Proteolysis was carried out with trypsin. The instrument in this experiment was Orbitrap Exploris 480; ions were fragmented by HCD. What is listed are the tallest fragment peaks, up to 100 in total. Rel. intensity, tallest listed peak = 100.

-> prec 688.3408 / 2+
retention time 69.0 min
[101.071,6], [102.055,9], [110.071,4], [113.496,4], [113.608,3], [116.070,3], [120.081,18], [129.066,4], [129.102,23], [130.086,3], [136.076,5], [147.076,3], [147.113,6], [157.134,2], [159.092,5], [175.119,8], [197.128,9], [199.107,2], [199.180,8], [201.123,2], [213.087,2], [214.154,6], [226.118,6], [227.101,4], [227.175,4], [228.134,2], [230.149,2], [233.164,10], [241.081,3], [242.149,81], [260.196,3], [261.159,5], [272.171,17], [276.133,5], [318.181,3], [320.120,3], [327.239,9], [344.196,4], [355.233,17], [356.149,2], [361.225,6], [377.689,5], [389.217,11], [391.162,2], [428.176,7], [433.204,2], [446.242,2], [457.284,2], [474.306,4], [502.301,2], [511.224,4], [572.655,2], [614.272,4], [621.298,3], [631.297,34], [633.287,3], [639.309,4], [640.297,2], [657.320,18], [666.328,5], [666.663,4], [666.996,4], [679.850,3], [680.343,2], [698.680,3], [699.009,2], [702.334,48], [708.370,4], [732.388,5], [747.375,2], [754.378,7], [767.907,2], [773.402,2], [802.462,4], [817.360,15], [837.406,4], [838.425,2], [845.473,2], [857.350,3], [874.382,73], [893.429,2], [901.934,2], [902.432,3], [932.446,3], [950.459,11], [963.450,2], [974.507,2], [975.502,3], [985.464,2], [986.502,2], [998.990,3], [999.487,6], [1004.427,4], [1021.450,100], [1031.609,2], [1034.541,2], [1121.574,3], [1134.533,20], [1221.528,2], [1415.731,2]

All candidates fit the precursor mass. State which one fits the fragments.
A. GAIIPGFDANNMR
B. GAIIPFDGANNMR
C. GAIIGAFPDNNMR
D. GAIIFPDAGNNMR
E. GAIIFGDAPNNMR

Select E (GAIIFGDAPNNMR). Matched b and y ions per candidate: 7 for A, 7 for B, 7 for C, 9 for D and 12 for E.

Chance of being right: 99%
Identified fragments: y9 at 1021.450 | b3 at 242.149 | y8 at 874.382 | y6 at 702.334 | y5 at 631.297 | y10 at 1134.533 | immonium F at 120.081 | b4 at 355.233 | y7 at 817.360 | int(IF-CO) at 233.164 | a4 at 327.239 | y1 at 175.119 | int(II-CO) at 199.180 | a2 at 101.071 | a3 at 214.154 | int(IF) at 261.159 | b2 at 129.066 | y9-NH3 at 1004.427 | a5 at 474.306 | y9++ at 511.224 | int(II) at 227.175 | y5-NH3 at 614.272 | y8-NH3 at 857.350 | int(IFG) at 318.181 | int(FGDA) at 391.162 | int(IFGD) at 433.204 | b5 at 502.301